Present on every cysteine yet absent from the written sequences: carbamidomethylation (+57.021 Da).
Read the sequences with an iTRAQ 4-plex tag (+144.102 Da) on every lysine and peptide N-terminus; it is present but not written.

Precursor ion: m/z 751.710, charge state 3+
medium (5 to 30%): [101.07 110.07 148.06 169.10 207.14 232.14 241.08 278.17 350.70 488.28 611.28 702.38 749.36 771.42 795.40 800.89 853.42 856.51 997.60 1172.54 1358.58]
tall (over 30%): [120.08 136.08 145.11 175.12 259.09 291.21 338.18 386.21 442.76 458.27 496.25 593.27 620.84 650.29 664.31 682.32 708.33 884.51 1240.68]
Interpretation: RAEAQALLQDYVSTQSAEE (probable)
Modifications: only the fixed ones; Molecular formula: C92[13C]3H153N26[15N]O36; Calculated monoisotopic mass: 2252.1043 Da; Explained intensity: 39%; Precursor neutral mass: 2252.108 Da; Order taken from the database: R1-Q5, Q9-D10, V12-E18
Peaks accounted for:
imm(Q): 101.07
imm(Y): 136.08
cleaved tag: 145.11
y1: 148.06
y2-H2O: 259.09
b5 2+: 350.70
b6 2+: 386.21
b7 2+: 442.76
b10 2+: 620.84
b11 2+: 702.38
b6: 771.42
a7: 856.51
b7: 884.51
b8: 997.60
b10: 1240.68

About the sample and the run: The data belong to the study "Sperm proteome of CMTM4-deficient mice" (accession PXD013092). The sample was sourced from Mus musculus. Sample details: material: sperm; itraq mix: Cmtm4 knockout and wild type. Protease: trypsin. The instrument in this experiment was Q Exactive.